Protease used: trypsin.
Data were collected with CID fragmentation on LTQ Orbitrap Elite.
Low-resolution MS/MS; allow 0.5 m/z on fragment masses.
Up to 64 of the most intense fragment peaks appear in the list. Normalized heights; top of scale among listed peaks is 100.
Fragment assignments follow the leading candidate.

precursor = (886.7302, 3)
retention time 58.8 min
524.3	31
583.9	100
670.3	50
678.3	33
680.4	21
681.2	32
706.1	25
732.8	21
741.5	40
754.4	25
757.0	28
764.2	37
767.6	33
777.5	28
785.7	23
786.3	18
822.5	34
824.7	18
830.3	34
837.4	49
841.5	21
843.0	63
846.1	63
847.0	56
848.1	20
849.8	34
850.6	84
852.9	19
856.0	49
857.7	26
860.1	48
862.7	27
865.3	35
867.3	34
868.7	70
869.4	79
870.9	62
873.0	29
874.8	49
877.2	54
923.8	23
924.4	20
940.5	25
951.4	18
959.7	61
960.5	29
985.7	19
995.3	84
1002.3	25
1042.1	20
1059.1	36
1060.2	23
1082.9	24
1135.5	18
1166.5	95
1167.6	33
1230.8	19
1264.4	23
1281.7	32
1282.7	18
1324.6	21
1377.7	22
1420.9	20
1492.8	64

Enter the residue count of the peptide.
A total of 24 residues.

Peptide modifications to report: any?
Yes, list oxidation on M9 and oxidation on M12.

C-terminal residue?
Residue: lysine (K).

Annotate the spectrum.
678.3 → y6
777.5 → y7 +V
940.5 → y8 +Y
1166.5 → y10 +PE
583.9 → y10^2+
1281.7 → y11 +D
850.6 → y15^2+
995.3 → y18^2+ +AAM[+15.9949]
1059.1 → y19^2+ +Q
670.3 → b6
741.5 → b7 +A
1377.7 → b13
1492.8 → b14 +D
860.1 → b16^2+ +PE
841.5 → y15-18^2+
680.4 → b13-18^2+
959.7 → y17^2+ or b9
1167.6 → y10 isotope
1282.7 → y11 isotope

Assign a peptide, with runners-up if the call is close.
AIEDIQAAM[+15.9949]TGM[+15.9949]LDPEYVDEETGK
Reliability: 0.99
Other possibilities: -

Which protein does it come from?
Translation initiation factor IF-2 (infB, Q18BH4), residues 531 to 554.

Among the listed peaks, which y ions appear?
y6, y7, y8, y10, y11, y15, y18 and y19.

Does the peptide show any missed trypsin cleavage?
No missed sites.